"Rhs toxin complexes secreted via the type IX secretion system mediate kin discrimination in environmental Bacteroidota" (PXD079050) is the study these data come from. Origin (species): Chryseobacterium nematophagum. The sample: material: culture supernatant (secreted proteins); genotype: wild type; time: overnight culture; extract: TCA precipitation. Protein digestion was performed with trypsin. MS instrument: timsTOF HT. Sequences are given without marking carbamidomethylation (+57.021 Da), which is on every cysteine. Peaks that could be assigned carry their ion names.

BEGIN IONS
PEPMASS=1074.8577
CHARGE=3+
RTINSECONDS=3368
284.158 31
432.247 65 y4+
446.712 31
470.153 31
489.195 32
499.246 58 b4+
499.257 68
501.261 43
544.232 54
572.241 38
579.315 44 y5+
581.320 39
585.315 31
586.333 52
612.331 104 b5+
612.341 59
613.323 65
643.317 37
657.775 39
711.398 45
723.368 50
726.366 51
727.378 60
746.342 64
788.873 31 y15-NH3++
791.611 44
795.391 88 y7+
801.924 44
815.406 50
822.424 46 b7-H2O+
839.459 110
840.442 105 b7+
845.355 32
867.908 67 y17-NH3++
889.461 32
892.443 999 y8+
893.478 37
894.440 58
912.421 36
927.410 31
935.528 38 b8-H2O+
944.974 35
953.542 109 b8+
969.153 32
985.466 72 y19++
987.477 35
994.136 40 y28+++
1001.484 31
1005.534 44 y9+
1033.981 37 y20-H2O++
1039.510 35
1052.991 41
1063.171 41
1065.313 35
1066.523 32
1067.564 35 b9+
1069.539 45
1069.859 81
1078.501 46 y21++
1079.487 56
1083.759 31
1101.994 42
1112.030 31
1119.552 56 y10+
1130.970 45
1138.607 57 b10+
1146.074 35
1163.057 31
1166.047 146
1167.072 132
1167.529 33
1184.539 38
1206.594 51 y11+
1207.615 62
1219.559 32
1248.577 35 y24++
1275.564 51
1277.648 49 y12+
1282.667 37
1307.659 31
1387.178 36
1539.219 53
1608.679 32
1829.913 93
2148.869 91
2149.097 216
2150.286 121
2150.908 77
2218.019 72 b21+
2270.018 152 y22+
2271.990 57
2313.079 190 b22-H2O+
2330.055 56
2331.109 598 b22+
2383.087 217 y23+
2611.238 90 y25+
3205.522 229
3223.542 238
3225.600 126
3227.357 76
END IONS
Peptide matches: {"IEQQIN[+0.9840]ILNADFAGTNSDASNIPSEFDAVK": 0.65, "IEQQINILN[+0.9840]ADFAGTNSDASNIPSEFDAVK": 0.05}
These differ only in where the modification sits.